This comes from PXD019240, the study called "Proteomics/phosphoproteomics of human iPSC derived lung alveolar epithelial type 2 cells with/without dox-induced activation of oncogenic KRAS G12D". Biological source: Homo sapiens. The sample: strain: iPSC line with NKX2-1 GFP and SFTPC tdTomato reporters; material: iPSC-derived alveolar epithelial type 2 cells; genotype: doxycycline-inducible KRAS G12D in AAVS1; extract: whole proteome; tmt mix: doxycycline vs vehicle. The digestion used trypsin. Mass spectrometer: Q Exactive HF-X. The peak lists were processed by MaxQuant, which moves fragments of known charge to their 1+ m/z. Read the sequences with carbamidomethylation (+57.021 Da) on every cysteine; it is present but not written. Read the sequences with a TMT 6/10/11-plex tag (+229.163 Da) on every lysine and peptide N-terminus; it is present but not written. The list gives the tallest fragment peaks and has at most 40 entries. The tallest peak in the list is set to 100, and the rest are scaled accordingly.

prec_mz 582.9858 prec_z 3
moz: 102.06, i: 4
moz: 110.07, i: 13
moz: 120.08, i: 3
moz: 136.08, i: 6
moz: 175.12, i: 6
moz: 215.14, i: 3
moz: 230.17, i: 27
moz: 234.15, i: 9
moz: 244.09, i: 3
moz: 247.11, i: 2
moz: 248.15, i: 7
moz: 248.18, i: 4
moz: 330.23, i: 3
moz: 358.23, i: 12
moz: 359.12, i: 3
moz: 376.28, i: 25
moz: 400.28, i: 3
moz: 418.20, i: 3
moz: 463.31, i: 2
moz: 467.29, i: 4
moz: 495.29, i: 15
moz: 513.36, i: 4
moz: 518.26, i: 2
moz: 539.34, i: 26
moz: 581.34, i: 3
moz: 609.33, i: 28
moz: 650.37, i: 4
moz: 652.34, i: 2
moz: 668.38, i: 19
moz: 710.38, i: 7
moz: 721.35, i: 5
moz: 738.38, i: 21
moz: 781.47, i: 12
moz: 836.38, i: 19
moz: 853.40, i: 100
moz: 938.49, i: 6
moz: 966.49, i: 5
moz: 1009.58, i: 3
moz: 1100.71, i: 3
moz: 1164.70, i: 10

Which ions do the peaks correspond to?
m/z 102.06: imm. E
m/z 110.07: imm. H
m/z 136.08: imm. Y
m/z 230.17: intact tag
m/z 244.09: internal NE
m/z 248.15: b2^2
m/z 330.23: a1
m/z 358.23: b1
m/z 359.12: internal NED
m/z 376.28: y1
m/z 418.20: b5-H2O^2
m/z 467.29: a2
m/z 495.29: b2
m/z 539.34: y2
m/z 581.34: a3
m/z 609.33: b3
m/z 650.37: y3-H2O
m/z 668.38: y3
m/z 710.38: a4
m/z 721.35: b4-NH3
m/z 738.38: b4
m/z 781.47: y4
m/z 836.38: b5-NH3
m/z 853.40: b5
m/z 938.49: a6
m/z 966.49: b6
m/z 1009.58: y6

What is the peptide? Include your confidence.
QHNEDILEYK
ID confidence: secure